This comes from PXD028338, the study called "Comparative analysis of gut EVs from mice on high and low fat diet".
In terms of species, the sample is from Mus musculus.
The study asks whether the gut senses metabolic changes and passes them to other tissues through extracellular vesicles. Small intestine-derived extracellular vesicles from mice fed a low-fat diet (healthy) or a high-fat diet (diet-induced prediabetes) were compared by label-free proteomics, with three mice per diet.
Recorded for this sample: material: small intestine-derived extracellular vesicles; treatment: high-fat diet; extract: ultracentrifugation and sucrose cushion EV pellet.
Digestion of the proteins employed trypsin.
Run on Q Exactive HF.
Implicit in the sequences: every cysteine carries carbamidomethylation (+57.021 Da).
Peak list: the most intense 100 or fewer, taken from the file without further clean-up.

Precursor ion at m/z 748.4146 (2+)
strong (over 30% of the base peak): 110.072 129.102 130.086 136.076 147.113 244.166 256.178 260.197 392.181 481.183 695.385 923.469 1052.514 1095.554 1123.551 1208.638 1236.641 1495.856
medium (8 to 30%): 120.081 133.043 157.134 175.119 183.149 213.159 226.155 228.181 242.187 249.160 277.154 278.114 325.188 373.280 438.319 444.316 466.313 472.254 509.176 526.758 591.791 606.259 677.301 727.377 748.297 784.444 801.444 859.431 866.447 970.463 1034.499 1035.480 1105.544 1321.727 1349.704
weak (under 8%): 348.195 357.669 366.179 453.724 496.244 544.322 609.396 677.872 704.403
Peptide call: RVPINDGNGEAILK
Reliability: 99%
Modified residues: none
Calculated monoisotopic mass: 1494.8154 Da
From protein: Complement C3 (C3, Q2UVX4)
Ions assigned:
129.10 y1-H2O
130.09 y1-NH3
147.11 y1
228.18 a2
242.19 y2-H2O
256.18 b2
260.20 y2
325.19 int. PIN
373.28 y3
438.32 a4
444.32 y4
453.72 b9-NH3²⁺
466.31 b4
526.76 b10²⁺
695.39 b6
801.44 y8
866.45 b8
923.47 b9
1034.50 b10-H2O
1035.48 b10-NH3
1052.51 b10
1095.55 a11
1105.54 b11-H2O
1123.55 b11
1208.64 a12
1236.64 b12
1321.73 y13-H2O
1349.70 b13